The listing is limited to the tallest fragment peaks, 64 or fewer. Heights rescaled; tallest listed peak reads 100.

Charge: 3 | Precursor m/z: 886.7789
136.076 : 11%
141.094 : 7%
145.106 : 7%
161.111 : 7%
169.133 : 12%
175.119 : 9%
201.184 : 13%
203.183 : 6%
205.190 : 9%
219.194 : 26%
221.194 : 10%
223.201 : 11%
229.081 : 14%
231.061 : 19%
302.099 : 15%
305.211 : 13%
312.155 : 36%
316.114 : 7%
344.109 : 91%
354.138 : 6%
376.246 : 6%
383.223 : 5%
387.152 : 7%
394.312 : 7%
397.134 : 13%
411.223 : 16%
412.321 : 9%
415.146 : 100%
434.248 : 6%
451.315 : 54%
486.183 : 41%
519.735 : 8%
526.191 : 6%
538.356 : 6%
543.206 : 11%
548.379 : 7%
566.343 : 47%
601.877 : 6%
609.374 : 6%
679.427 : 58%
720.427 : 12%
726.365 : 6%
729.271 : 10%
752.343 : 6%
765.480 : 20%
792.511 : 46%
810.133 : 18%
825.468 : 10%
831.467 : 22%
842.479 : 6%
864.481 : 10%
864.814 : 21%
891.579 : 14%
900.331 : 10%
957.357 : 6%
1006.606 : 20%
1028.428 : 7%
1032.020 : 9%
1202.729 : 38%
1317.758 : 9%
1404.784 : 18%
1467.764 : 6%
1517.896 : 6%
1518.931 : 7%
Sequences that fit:
- [Acetyl]-ADDAAGDANGGALLSDPVDVIIDK[iTRAQ8plex] 99%
Formula: C106[13C]7H184N29[15N]O43 | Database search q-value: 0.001 | Measured neutral mass: 2657.315 Da
Fragment matches: y1 +K[iTRAQ8plex] = 451.315 | y2 +D = 566.343 | y3 +I = 679.427 | y4 +I = 792.511 | y5 +V = 891.579 | y6 +D = 1006.606 | y8 +PV = 1202.729 | y8++ = 601.877 | y9 +D = 1317.758 | y10 +S = 1404.784 | y11 +L = 1517.896 | b2 +[Acetyl]-AD = 229.081 | b3 +D = 344.109 | b4 +A = 415.146 | b5 +A = 486.183 | b6 +G = 543.206 | b8 +DA = 729.271 | b10 +NG = 900.331 | b11 +G = 957.357 | b4-H2O = 397.134 | a3 = 316.114 | a4 = 387.152 | int(DD) = 231.061 | int(DDA) = 302.099 | int(DPV) = 312.155 | int(PVDV) = 411.223 | intact tag = 305.211

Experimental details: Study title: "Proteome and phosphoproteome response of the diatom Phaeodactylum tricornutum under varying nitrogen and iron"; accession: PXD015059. Sample source (organism): Phaeodactylum tricornutum. The sample: material: cells. Protein cleavage by trypsin. MS used: LTQ Orbitrap Velos.